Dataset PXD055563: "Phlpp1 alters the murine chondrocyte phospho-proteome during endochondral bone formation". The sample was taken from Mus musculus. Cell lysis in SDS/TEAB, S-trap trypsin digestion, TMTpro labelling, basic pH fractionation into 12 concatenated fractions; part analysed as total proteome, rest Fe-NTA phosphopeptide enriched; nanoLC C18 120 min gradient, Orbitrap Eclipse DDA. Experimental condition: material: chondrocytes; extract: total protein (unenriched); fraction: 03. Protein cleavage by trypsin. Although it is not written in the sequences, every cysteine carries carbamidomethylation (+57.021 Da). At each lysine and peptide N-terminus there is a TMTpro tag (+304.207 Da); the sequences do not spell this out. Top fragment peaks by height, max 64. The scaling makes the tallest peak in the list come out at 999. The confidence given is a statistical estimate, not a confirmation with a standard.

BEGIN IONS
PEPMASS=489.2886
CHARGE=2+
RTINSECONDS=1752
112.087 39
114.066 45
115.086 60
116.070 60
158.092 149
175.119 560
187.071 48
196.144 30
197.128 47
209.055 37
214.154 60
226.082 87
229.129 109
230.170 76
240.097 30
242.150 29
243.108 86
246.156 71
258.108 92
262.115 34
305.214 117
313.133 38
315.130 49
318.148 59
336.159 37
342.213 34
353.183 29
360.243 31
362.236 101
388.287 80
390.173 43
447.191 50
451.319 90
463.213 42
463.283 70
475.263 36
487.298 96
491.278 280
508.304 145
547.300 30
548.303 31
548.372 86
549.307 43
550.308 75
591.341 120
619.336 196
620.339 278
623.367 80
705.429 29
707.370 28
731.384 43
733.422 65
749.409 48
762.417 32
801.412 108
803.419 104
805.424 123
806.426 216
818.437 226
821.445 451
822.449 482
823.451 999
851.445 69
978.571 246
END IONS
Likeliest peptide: GEVAAAR
Confidence in the match: likely
Could also be: -
Fragment matches: 175.119 = y1 +R, 246.156 = y2 +A, 487.298 = y5 +VAA, 362.236 = b1 +G, 491.278 = b2 +E, 158.092 = y1-NH3, 229.129 = y2-NH3, 463.283 = a2, 112.087 = Imm-R-NH3, 305.214 = intact tag